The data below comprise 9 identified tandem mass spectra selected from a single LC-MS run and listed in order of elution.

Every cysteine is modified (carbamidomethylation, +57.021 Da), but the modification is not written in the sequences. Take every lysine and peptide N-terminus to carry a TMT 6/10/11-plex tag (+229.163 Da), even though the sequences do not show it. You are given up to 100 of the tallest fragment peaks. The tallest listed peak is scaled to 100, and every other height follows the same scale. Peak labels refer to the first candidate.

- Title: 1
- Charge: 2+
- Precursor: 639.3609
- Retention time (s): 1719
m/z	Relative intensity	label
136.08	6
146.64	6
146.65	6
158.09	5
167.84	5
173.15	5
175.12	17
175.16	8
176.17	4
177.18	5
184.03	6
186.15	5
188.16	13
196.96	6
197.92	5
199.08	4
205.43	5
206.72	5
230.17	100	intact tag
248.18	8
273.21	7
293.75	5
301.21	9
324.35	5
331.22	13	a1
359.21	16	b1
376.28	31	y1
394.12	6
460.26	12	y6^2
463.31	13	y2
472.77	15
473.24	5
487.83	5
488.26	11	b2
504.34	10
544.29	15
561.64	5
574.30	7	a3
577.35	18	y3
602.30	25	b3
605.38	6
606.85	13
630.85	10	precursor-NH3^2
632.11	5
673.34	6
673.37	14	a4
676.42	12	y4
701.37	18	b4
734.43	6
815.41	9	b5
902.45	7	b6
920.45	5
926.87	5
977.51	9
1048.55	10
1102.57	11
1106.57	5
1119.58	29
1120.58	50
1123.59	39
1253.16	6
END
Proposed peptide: EENVNSK
Confidence: 0.99
Other candidates: none
Modified residues: only the fixed ones; Monoisotopic mass: 1276.7029 Da; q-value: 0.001
Apparently also in the isolation window: AAGDETGAK/2 at m/z 639.36, with y3 504.34, b4 544.29, y4 605.38, b5 673.34, y5 734.43, y8 977.51

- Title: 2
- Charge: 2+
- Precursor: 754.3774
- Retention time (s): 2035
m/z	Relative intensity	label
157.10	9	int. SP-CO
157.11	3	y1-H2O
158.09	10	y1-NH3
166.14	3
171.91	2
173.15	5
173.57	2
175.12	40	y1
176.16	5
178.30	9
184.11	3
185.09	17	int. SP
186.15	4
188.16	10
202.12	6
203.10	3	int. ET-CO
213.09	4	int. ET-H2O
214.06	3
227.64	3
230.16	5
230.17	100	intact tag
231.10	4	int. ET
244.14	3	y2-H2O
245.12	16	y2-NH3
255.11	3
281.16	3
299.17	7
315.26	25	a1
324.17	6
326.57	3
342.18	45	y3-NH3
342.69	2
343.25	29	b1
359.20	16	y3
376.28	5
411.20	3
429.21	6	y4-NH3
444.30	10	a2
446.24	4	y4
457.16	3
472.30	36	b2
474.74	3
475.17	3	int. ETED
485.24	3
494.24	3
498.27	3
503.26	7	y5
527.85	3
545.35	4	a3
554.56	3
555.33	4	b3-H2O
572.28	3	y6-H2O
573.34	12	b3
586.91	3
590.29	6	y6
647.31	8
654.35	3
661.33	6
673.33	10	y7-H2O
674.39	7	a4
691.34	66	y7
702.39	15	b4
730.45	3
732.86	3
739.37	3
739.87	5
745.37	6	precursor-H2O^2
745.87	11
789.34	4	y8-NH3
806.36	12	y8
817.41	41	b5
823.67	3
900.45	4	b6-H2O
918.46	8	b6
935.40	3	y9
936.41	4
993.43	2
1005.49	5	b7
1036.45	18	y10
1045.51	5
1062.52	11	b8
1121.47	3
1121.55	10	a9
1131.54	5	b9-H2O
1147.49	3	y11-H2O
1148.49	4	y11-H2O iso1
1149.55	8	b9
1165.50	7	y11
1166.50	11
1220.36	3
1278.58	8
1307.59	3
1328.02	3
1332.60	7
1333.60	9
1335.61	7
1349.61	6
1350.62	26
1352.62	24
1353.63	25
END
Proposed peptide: LETEDTSGSPSR
Confidence: 0.99
Other candidates: none
Modified residues: only the fixed ones; Monoisotopic mass: 1506.7365 Da; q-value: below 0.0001

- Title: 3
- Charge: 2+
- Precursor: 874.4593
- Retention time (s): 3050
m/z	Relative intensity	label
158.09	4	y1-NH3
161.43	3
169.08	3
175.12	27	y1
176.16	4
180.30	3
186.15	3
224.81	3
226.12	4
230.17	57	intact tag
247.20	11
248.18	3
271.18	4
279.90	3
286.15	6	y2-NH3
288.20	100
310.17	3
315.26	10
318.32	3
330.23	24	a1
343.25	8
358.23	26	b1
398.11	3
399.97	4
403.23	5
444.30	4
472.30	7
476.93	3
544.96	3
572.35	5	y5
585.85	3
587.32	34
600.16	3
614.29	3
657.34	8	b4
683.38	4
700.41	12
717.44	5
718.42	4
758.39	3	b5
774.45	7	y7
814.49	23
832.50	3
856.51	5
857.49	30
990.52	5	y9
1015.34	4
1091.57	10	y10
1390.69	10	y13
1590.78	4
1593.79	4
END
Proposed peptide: QPSDTSETTGLVQR
Confidence: 0.90
Other candidates: none
Modified residues: only the fixed ones; Monoisotopic mass: 1746.8951 Da; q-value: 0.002

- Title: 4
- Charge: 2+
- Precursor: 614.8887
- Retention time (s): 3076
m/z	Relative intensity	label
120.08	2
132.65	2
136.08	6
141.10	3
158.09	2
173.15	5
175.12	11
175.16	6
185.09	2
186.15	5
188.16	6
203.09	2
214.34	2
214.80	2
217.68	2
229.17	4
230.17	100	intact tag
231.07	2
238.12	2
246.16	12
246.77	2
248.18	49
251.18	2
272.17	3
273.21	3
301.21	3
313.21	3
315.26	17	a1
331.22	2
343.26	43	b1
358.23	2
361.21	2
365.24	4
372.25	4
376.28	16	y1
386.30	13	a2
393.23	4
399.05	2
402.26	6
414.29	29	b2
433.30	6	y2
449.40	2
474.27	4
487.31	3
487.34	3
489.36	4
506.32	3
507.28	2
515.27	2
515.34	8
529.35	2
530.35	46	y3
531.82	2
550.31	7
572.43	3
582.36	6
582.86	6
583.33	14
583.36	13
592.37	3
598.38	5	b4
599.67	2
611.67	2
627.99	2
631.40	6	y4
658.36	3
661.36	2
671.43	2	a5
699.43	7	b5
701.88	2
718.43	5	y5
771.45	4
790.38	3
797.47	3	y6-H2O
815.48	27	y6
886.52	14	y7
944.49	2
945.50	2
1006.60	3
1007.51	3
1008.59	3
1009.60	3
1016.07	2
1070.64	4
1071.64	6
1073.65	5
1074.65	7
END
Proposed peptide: LAPSTPGK
Confidence: 0.99
Other candidates: none
Modified residues: only the fixed ones; Monoisotopic mass: 1227.7593 Da; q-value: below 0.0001

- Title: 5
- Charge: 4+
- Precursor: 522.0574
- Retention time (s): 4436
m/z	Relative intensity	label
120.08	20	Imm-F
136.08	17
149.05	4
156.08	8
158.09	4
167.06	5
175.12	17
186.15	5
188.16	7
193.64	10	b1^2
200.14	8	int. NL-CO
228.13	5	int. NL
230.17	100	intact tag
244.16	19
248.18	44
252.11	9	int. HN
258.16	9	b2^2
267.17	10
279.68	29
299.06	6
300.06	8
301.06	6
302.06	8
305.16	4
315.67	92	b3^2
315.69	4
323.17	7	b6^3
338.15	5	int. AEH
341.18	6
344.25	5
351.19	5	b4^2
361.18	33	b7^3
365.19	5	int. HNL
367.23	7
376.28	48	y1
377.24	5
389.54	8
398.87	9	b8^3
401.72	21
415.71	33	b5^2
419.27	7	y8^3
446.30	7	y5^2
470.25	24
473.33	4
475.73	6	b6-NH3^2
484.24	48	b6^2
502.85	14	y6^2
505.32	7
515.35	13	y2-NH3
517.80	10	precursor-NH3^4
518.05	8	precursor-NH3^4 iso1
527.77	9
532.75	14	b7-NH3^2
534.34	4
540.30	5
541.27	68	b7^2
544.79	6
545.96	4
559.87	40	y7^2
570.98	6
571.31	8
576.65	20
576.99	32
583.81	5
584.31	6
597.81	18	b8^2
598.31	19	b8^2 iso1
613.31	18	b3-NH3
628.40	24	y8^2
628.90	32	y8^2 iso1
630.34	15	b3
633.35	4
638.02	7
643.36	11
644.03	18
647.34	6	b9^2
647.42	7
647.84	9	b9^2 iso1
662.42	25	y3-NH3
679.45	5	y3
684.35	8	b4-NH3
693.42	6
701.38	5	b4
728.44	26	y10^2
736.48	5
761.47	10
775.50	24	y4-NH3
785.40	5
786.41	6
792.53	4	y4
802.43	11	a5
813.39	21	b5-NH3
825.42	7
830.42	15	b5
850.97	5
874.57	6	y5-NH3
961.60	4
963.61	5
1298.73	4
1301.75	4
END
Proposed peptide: REDAEHNLVLFRK
Confidence: 0.99
Other candidates: none
Modified residues: only the fixed ones; Monoisotopic mass: 2084.1897 Da; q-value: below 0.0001

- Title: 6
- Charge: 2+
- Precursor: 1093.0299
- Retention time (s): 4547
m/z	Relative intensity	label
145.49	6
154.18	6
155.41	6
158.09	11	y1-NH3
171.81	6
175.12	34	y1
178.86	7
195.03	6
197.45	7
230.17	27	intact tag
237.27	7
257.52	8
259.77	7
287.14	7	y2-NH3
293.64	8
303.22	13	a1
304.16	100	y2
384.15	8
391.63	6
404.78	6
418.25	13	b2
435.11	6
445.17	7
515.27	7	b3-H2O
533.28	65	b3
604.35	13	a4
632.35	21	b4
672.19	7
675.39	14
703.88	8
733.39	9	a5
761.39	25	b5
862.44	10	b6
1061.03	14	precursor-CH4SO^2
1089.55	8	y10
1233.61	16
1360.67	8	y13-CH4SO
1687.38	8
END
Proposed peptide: TSDVETM(+15.99)SSQSALALDER
Confidence: 0.90
Other candidates: none
Modified residues: oxidation on M7; Monoisotopic mass: 2184.0419 Da; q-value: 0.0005

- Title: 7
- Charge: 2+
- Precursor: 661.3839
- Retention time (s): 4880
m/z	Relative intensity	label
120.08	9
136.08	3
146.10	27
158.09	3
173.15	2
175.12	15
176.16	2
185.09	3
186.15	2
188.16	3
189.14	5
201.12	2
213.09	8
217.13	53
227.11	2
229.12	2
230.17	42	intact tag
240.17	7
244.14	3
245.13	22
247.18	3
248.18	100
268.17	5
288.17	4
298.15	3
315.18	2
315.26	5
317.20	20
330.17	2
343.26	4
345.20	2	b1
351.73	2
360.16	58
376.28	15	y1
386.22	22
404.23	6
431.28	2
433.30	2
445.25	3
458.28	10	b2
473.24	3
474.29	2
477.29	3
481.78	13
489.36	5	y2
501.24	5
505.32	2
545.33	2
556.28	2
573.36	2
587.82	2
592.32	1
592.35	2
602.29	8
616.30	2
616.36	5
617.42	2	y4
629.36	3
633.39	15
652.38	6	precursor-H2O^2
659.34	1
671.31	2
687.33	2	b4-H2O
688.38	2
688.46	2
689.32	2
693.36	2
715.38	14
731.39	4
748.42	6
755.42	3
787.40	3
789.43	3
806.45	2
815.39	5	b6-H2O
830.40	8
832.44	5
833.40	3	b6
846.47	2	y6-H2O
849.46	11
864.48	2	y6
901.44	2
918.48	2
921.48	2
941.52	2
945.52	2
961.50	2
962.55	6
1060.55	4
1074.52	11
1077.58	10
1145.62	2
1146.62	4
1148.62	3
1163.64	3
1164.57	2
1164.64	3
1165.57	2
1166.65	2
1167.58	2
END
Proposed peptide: DLCSAGLK
Confidence: 0.90
Other candidates: none
Modified residues: only the fixed ones; Monoisotopic mass: 1320.7477 Da; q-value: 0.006

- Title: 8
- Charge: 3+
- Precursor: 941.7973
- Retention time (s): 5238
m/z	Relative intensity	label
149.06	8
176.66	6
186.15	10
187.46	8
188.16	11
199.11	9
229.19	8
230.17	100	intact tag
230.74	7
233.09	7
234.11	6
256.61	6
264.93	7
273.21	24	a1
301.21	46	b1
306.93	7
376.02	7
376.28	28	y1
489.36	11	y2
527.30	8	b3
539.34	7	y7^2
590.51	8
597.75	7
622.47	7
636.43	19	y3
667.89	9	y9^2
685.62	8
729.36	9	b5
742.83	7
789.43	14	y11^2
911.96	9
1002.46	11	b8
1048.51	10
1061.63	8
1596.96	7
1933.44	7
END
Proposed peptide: APESDTGDEDQDQERDAVFLK
Confidence: 0.99
Other candidates: none
Modified residues: only the fixed ones; Monoisotopic mass: 2822.3612 Da; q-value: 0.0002

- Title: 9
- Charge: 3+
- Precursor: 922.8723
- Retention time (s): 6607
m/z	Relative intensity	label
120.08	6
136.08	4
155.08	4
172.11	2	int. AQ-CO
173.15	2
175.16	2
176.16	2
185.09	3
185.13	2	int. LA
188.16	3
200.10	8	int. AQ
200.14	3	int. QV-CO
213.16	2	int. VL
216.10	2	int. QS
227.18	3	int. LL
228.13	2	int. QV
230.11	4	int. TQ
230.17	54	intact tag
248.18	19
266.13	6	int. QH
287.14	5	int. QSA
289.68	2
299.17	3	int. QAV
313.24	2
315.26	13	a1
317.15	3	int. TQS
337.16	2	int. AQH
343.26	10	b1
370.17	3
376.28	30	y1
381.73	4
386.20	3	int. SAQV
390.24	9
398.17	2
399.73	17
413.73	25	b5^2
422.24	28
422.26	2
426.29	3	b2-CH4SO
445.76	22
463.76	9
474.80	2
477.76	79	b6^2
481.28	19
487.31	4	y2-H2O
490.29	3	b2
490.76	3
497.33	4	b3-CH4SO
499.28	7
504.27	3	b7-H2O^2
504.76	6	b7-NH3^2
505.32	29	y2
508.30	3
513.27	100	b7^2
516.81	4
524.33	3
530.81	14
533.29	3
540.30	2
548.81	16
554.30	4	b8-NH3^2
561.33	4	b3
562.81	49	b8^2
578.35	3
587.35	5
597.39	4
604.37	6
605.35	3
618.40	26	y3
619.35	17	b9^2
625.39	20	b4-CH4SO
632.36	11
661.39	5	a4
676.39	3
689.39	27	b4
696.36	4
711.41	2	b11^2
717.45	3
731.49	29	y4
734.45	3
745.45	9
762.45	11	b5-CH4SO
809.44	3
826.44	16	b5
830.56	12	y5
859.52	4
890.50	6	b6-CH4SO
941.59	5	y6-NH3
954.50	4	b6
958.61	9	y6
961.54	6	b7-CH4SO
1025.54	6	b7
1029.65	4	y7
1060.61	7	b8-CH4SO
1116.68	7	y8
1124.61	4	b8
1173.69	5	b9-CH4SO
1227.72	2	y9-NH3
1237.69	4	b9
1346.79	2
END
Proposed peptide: IM(+15.99)AQHQAVLLATQSAQVLLEK
Confidence: 0.99
Other candidates: none
Modified residues: oxidation on M2; Monoisotopic mass: 2765.5879 Da; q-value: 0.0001

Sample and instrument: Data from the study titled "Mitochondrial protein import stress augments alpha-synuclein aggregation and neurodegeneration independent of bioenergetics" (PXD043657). This one is from Mus musculus. Recorded for this sample: material: spinal cord, Triton X-100 insoluble fraction; extract: 0.5% Triton X-100 insoluble fraction. Digest: trypsin. Source instrument: Orbitrap Fusion Lumos.